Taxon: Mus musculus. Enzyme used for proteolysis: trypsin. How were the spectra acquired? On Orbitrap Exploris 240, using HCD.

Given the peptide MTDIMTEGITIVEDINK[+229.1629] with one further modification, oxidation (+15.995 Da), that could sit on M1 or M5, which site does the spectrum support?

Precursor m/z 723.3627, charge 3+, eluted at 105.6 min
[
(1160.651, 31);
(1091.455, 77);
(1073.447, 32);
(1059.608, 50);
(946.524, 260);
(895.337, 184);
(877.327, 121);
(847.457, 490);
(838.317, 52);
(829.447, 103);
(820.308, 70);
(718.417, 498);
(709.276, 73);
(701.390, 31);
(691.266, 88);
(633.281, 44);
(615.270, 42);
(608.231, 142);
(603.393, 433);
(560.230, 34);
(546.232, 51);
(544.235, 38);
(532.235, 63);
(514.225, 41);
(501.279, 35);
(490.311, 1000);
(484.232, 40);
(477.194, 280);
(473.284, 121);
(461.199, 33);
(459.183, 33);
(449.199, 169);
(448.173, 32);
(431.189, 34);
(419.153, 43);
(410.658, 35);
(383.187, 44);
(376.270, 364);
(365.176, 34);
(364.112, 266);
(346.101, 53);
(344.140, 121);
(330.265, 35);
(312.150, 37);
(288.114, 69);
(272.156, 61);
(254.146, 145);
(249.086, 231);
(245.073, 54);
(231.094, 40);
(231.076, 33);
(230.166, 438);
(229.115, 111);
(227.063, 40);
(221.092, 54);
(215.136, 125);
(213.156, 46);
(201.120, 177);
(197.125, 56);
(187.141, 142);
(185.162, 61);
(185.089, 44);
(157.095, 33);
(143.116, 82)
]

What is seen for b2 at 249.086, b3 at 364.112 and b4 at 477.194 fits M1 and does not fit M5. M1 is the modified position, so the peptide reads M[+15.9949]TDIMTEGITIVEDINK[+229.1629].

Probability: 99%
Assignments: y1 376.27 | y2 490.31 | y3 603.39 | y4 718.42 | y5 847.46 | y6 946.52 | y7 1059.61 | y8 1160.65 | b2 249.09 | b3 364.11 | b4 477.19 | b5 608.23 | b6 709.28 | b7 838.32 | b8 895.34 | y2-17 473.28 | y4-17 701.39 | y5-18 829.45 | b2-64 185.09 | b2-18 231.08 | b3-18 346.10 | b4-18 459.18 | b5-64 544.24 | b6-18 691.27 | b7-18 820.31 | b8-18 877.33 | b10-18 1091.46 | a2 221.09 | a4 449.20 | int. IV-28 185.16 | int. IT-28 187.14 | int. IT-18 197.13 | int. DI-28 201.12 | int. IV 213.16 | int. IT 215.14 | int. ED-18 227.06 | int. DI 229.12 | int. TE 231.09 | int. ED 245.07 | int. GIT-18 254.15 | int. GIT 272.16 | int. TEG 288.11 | int. VED 344.14 | int. MTEG 419.15 | int. TDIM 461.20 | tag ion 230.17